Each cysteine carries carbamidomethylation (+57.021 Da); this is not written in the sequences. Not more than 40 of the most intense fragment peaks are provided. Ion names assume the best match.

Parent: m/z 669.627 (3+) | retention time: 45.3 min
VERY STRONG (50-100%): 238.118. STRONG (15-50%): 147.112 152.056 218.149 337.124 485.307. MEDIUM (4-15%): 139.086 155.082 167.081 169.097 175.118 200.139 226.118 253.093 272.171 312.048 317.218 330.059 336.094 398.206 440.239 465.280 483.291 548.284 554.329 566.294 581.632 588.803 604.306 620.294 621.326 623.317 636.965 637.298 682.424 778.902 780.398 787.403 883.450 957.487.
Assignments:
ion	m/z
y1	147.112
b2-H3PO4	167.081
int. PA	169.097
y2-H2O	200.139
y2	218.149
b3-H3PO4	238.118
y3	317.218
b3	336.094
y8(2+)	440.239
y5	485.307
y6-H3PO4	554.329
b6-H3PO4	566.294
y11(2+)	588.803
y12-H3PO4(2+)	623.317
precursor-H3PO4(3+)	636.965
precursor-H3PO4(3+) 13C	637.298
y7-H3PO4	682.424
y7	780.398
y15-H3PO4(2+)	787.403
Best match: S[+79.9663]PAEAKS[+79.9663]PAEVKS[+79.9663]PAVAK
Confidence in the match: 0.95
Matched intensity: 60%
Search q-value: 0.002
Taxon: Rattus norvegicus
Observed mass: 2005.859 Da
Residues whose order the peaks leave open: S1-A3, E4-S7, P8-E10, K12-S13, P14-A15

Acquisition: Species in the dataset: Macaca mulatta and Rattus norvegicus. Protease for the digest: trypsin. Spectra from Q Exactive.